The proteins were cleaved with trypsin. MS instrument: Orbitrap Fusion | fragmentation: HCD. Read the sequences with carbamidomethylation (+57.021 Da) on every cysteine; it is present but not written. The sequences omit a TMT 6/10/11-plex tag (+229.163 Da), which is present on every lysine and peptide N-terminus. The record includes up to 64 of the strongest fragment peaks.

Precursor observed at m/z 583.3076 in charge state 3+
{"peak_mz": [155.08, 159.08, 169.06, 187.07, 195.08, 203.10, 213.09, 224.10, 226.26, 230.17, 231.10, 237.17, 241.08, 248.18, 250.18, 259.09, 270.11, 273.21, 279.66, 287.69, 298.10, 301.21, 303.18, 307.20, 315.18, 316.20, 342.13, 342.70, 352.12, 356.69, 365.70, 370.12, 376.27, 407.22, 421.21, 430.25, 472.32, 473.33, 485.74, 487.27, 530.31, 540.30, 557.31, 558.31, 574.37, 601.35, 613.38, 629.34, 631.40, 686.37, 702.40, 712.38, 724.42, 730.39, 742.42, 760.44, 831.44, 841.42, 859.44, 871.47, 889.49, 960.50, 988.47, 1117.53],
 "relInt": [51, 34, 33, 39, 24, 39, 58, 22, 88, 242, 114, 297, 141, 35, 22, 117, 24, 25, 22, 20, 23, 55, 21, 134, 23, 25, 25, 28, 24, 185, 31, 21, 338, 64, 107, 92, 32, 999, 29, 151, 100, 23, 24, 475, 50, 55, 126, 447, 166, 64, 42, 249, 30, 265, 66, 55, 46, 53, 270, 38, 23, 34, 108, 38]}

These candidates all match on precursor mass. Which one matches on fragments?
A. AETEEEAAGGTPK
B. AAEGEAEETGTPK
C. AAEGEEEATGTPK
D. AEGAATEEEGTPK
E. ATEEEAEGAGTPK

Option D, AEGAATEEEGTPK.

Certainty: 0.99
Fragment assignments:
ion	m/z
y1	376.27
y2	473.33
y2++	237.17
y3	574.37
y3++	287.69
y4	631.40
y4++	316.20
y5	760.44
y6	889.49
b1	301.21
b2	430.25
b3	487.27
b4	558.31
b5	629.34
b6	730.39
b7	859.44
b8	988.47
b9	1117.53
y4-H2O	613.38
y4-H2O++	307.20
y5-H2O	742.42
y6-H2O	871.47
b4-H2O	540.30
b6-H2O	712.38
b7-H2O	841.42
a1	273.21
a4	530.31
a5	601.35
a6	702.40
a7	831.44
internal GT	159.08
internal EG-H2O	169.06
internal EG	187.07
internal TE-CO	203.10
internal TE-H2O	213.09
internal TE	231.10
internal EE-H2O	241.08
internal EE	259.09
tag ion	230.17